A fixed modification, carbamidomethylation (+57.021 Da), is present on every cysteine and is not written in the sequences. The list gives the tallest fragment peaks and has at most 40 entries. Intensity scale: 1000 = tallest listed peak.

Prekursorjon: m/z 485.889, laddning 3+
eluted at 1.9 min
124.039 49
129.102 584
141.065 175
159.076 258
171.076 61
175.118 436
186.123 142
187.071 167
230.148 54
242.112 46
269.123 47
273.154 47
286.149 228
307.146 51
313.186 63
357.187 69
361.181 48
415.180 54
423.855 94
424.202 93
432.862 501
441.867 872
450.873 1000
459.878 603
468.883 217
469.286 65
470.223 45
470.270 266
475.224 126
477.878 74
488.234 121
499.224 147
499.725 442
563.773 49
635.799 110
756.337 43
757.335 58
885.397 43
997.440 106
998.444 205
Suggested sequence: GESGKP[Oxidation]GASGHNGER (35%)
Peak annotations: a2 (159.076) | y1 (175.118) | b2 (187.071) | y2-H2O (286.149) | y3 (361.181) | y4 (475.224) | y10 2+ (499.224) | y7 (756.337) | y10 (997.440)

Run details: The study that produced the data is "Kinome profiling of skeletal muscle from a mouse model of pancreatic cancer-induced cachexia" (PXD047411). Sample origin: Mus musculus. Experimental condition: strain: C57BL/6J; material: quadriceps muscle; extract: multiplexed kinase inhibitor bead enrichment. The proteins were cleaved with trypsin. Fragment spectra were generated by HCD and measured on Q Exactive HF.